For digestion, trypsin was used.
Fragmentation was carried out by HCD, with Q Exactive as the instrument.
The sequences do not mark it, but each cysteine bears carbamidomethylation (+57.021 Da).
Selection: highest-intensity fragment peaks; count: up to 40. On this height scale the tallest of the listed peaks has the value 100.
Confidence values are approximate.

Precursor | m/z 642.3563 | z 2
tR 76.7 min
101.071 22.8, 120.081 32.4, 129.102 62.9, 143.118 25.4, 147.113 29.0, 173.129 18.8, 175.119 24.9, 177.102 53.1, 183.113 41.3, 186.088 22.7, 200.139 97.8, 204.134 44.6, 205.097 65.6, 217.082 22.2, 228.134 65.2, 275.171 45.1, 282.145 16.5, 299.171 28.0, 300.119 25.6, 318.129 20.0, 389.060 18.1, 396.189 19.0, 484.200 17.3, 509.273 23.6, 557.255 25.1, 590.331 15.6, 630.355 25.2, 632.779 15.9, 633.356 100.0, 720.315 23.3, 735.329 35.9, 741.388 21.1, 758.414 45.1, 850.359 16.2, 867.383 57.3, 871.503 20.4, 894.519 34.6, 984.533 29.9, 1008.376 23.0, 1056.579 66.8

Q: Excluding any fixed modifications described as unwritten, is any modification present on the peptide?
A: None to report.

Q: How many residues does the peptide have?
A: It has 12 residues.

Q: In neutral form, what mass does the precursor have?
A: Evaluating 2 × (m/z − 1.00728) gives 1282.698 Da.

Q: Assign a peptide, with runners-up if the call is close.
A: QVANIQQQVAGK
How sure: 99%
Alternatives: none in contention

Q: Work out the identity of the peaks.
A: a1 101.071, y1-H2O 129.102, y1 147.113, internal AN 186.088, a2 200.139, y2 204.134, b2 228.134, y3 275.171, b3-NH3 282.145, b3 299.171, b4-NH3 396.189, b5-NH3 509.273, y6 630.355, p-H2O++ 633.356, y7-NH3 741.388, y7 758.414, y8 871.503, y10 1056.579

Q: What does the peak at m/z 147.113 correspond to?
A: At m/z 147.113 the ion is y1, which denotes the last residue (K), charge 1+.

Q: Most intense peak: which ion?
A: At m/z 633.356 the ion is p-H2O++, which denotes the whole peptide after loss of water.

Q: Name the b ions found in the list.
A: b2 and b3.